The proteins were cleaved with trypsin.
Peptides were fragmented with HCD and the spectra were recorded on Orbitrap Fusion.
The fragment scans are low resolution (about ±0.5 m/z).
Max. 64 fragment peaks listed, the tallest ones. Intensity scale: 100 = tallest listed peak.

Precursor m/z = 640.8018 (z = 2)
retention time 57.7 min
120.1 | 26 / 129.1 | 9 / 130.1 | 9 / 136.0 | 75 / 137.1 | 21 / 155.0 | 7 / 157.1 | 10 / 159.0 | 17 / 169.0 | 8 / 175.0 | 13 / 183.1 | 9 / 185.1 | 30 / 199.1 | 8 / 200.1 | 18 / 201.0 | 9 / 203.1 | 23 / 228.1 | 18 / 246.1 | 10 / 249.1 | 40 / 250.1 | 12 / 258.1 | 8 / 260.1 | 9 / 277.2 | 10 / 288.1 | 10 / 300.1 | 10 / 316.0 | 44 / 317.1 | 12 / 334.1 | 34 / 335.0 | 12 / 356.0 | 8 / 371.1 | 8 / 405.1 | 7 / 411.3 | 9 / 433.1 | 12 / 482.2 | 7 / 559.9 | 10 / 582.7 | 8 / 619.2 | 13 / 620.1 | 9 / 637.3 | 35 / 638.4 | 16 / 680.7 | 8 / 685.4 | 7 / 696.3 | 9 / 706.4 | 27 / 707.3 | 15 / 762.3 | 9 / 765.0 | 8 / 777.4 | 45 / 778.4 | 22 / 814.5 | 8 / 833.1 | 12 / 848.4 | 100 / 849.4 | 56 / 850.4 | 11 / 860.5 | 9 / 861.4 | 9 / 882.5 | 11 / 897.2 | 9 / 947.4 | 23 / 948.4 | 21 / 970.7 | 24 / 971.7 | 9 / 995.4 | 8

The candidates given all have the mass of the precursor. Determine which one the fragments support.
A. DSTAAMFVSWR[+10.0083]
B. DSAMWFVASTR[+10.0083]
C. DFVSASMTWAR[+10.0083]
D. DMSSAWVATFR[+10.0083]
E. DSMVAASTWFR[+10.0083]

Result: E, DSMVAASTWFR[+10.0083]. Ion matches (b and y): 3 for A, 4 for B, 1 for C, 7 for D and 9 for E.

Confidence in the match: firm, 99%
Peak identities:
* 848.4 = y7
* 849.4 = y7 M+1
* 777.4 = y6
* 316.0 = b3-H2O
* 334.1 = b3
* 185.1 = y1
* 706.4 = y5
* 120.1 = Imm-F
* 947.4 = y8
* 203.1 = b2
* 778.4 = y6 M+1
* 159.0 = Imm-W
* 707.3 = y5 M+1
* 175.0 = a2
* 619.2 = y4
* 433.1 = b4
* 405.1 = a4